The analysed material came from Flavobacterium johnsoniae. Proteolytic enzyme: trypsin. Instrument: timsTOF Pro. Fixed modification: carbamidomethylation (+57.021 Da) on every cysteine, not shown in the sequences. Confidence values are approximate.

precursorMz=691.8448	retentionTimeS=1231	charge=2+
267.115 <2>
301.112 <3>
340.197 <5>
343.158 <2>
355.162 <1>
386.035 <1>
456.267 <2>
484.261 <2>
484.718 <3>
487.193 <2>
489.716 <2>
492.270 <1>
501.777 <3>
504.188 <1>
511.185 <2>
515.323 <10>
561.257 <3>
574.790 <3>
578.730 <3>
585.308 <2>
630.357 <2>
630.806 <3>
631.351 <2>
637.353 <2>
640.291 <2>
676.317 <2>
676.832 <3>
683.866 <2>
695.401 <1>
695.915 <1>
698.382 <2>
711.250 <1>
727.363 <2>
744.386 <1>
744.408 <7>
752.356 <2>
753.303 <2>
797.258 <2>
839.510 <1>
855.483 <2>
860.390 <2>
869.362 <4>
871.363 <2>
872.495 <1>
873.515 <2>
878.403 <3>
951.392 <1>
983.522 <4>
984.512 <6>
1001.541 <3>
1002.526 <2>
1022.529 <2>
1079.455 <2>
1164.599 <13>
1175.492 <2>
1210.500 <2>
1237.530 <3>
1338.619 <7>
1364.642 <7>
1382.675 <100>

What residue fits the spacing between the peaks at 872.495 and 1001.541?
The residue matching the gap of 129.046 is glutamate (E), residue mass 129.043.

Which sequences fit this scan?
* SMYEKNDAGVIR (very strong, 99%)

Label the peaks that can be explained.
  630.357 y6
  872.495 y8
  1001.541 y9
  1164.599 y10
  511.185 b4
  983.522 y9-H2O
  984.512 y9-NH3
  492.270 y9-H2O 2+
  1382.675 precursor

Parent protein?
Predicted pyrophosphatase or phosphodiesterase, AlkP superfamily (SAMN05444388_102662, A0A1M5JRF8), residues 247 to 258.

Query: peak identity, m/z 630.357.
The ion at m/z 630.357 is y6, corresponding to the last 6 residues (DAGVIR), charge 1+.